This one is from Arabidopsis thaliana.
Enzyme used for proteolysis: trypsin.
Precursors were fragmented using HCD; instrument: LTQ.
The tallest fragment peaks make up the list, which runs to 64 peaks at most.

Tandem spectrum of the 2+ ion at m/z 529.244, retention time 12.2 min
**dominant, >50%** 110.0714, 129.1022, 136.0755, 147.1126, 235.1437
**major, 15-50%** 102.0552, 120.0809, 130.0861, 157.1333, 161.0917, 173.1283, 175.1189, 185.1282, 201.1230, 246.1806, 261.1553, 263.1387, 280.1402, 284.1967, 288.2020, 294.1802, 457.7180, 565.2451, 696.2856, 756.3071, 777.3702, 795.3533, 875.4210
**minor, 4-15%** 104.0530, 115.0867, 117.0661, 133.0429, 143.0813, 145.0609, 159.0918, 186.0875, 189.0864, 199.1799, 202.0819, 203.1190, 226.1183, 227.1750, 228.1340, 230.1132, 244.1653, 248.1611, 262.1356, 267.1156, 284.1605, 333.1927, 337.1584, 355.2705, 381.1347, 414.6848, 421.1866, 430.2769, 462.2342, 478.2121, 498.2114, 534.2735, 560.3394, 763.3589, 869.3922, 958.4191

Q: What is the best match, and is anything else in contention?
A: VYVMSSEDK
Chance of being right: 90%

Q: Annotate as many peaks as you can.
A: imm E = 102.06 | imm M = 104.05 | y1-H2O+ = 129.10 | y1-NH3+ = 130.09 | imm Y = 136.08 | y1+ = 147.11 | a2+ = 235.14 | y2+ = 262.14 | b2+ = 263.14 | y4+ = 478.21 | y5+ = 565.25 | y6+ = 696.29 | y7+ = 795.35 | y8+ = 958.42
Looks chimeric with: AAHGWLC[+57.0215]NK, charge 2, m/z 528.76; its peaks: b2+ = 143.08 | y2+ = 261.16 | b3+ = 280.14 | b4+ = 337.16 | y3+ = 421.19 | y4+ = 534.27 | y6+ = 777.37